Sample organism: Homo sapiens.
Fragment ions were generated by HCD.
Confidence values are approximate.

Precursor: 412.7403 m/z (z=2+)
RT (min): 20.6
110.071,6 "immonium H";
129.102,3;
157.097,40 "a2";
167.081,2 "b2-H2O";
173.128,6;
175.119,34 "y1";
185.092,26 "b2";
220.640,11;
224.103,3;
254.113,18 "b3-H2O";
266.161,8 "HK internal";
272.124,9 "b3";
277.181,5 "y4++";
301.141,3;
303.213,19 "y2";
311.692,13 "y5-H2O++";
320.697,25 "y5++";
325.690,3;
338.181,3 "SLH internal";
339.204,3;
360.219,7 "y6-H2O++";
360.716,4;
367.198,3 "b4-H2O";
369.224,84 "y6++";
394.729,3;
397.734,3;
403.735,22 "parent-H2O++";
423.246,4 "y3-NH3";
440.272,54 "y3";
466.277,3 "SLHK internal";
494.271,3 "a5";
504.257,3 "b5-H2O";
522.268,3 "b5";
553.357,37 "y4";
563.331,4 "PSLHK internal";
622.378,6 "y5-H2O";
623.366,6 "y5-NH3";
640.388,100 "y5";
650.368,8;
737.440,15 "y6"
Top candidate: SPSLHKR
ID confidence: 0.99
Formula: C35H61N13O10; Precursor error: -0.5 ppm; Share of listed intensity explained: 92%; Protein match: tRNA-dihydrouridine(20) synthase [NAD(P)+]-like (DUS2, Q9NX74); Position in protein: 445-451; Organism: Homo sapiens; Order taken from the database: none